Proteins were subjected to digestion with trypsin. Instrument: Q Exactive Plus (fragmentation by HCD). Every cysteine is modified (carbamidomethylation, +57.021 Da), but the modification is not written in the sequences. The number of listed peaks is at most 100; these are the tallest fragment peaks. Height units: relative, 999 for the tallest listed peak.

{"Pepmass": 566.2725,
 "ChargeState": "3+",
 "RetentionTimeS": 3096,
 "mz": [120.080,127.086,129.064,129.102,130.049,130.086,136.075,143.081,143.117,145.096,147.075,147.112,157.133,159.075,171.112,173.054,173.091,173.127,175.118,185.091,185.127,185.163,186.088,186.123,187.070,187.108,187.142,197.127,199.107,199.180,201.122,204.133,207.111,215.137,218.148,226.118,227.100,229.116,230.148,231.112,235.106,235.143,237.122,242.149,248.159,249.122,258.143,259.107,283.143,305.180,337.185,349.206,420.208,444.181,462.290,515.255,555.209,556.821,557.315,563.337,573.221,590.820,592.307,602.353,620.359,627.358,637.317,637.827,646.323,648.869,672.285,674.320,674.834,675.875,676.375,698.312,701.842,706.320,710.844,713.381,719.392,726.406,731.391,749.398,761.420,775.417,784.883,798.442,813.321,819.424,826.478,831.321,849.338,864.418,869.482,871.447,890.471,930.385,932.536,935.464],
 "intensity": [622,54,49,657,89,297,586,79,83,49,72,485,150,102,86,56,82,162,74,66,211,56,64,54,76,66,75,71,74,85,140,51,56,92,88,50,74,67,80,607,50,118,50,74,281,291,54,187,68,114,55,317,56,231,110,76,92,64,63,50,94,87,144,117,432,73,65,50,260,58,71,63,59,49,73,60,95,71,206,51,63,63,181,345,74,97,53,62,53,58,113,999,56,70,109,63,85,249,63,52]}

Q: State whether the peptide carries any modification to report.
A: Yes, namely deamidation on N7.

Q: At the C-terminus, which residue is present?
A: The residue is lysine (K).

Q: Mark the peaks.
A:
147.11  y1 +K
248.16  y2 +T
349.21  y3 +T
462.29  y4 +L
563.34  y5 +T
620.36  y6 +G
749.40  y7 +E
646.32  y12^2
710.84  y13^2 +E
849.34  b7
129.10  y1-H2O
130.09  y1-NH3
230.15  y2-H2O
602.35  y6-H2O
731.39  y7-H2O
637.32  y12-H2O^2
701.84  y13-H2O^2
259.11  b2-H2O
831.32  b7-H2O
930.39  b8-H2O
249.12  a2
159.08  int(GT)
187.07  int(EG)
187.14  int(TL-CO)
197.13  int(TL-H2O)
201.12  int(VE-CO)
215.14  int(TL)
229.12  int(VE)
444.18  int(GRDN[Deamidated])
120.08  imm(F)

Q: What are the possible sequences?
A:
  EFEGRDN[Deamidated]VEGTLTTK	secure, 98%

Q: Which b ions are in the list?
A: b7.

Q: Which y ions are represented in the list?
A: y1, y2, y3, y4, y5, y6, y7, y12 and y13.